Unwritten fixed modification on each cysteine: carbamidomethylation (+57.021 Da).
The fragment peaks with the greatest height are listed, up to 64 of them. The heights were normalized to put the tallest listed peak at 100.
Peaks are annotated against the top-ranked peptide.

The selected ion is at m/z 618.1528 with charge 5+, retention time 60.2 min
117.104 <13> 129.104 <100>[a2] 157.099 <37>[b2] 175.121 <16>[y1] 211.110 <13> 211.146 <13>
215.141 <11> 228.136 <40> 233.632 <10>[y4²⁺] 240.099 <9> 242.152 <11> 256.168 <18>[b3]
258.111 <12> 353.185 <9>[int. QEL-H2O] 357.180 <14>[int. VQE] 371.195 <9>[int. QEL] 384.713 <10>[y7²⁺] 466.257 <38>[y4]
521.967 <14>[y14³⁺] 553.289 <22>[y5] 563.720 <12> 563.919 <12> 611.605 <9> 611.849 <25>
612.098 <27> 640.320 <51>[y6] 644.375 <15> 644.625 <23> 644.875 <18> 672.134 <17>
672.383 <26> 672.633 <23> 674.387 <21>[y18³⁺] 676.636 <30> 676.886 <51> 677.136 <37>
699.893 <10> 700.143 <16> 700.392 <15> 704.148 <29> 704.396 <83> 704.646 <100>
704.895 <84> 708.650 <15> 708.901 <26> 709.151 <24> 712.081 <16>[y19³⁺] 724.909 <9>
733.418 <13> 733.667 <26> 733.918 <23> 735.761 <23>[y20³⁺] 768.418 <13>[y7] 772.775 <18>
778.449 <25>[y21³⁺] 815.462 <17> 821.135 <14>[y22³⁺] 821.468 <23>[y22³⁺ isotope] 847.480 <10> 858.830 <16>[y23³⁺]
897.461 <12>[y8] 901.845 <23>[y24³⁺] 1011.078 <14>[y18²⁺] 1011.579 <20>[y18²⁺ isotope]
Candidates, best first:
- GVVQELQQAISKLEARLNVLEKSSPGHR 0.99
Chemical formula: C133H228N42O42 | Precursor error: +9.1 ppm | Cleavages seen: 16 of 27 | Taxon: Homo sapiens | Stretches of unproven order: G1-V2, S11-E14, A15-L20, P25-H27

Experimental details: Material from Homo sapiens was analysed. Protein cleavage by trypsin. Fragmentation: HCD.